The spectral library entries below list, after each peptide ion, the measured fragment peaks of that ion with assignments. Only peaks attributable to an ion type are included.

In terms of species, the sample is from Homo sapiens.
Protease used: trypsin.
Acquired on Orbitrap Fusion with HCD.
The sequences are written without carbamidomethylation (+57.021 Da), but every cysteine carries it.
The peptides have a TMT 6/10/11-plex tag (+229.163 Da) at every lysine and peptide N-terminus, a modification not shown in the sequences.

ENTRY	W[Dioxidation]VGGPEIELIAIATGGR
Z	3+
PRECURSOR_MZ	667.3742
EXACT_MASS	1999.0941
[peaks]
102.055 : 5 = imm. E
157.133 : 3 = int(IA-28)
158.092 : 3 = y1-17
159.092 : 2 = imm. W
175.119 : 7 = y1
185.129 : 4 = int(IA)
199.181 : 4 = int(LI-28)
215.139 : 4 = int(EI-28)
227.103 : 10 = int(PE)
227.175 : 3 = int(LI)
230.170 : 5 = whole tag
232.140 : 2 = y2
243.134 : 13 = int(EI)
272.135 : 5 = y3-17
284.124 : 4 = int(GPE)
289.162 : 12 = y3
298.212 : 2 = int(LIA)
341.145 : 3 = int(GGPE)
356.218 : 3 = int(IEL)
373.182 : 6 = y4-17
390.210 : 23 = y4
448.240 : 21 = b1
461.247 : 36 = y5
469.228 : 3 = int(PEIE)
547.308 : 15 = b2
574.331 : 56 = y6
604.330 : 12 = b3
627.357 : 3 = y7-18
643.341 : 4 = b4-18
645.369 : 87 = y7
661.351 : 39 = b4
758.453 : 50 = y8
859.452 : 6 = a6
869.436 : 2 = b6-18
871.537 : 23 = y9
887.447 : 100 = b6
1101.580 : 2 = a8
1111.564 : 3 = b8-18
1113.668 : 3 = y11
1129.573 : 62 = b8
1242.657 : 24 = b9
Confidence in the match: fairly confident

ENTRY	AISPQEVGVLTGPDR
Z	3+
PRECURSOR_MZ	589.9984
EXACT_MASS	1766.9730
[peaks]
102.055 : 21 = imm. E
175.119 : 49 = y1
230.170 : 92 = whole tag
444.219 : 39 = y4
483.312 : 20 = b3-18
501.324 : 100 = b3
545.267 : 59 = y5
658.352 : 58 = y6
726.436 : 36 = b5
757.419 : 23 = y7
814.449 : 79 = y8
855.477 : 65 = b6
913.507 : 25 = y9
1011.570 : 33 = b8
Confidence in the match: confident

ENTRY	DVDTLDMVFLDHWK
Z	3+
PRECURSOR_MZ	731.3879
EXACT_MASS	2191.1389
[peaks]
104.053 : 14 = imm. M
110.071 : 31 = imm. H
120.081 : 28 = imm. F
159.092 : 5 = imm. W
230.170 : 34 = whole tag
345.197 : 9 = b1
350.210 : 31 = y3^2
376.275 : 68 = y1
407.723 : 6 = y4^2
464.266 : 6 = y5^2
537.800 : 13 = y6^2
559.291 : 18 = b3
562.354 : 69 = y2
660.340 : 18 = b4
699.415 : 43 = y3
725.389 : 8 = precursor-18^3
773.424 : 11 = b5
814.441 : 37 = y4
888.451 : 100 = b6
927.530 : 19 = y5
1019.493 : 61 = b7
1074.592 : 31 = y6
1118.559 : 39 = b8
1265.626 : 14 = b9
1493.732 : 20 = b11
Confidence in the match: confident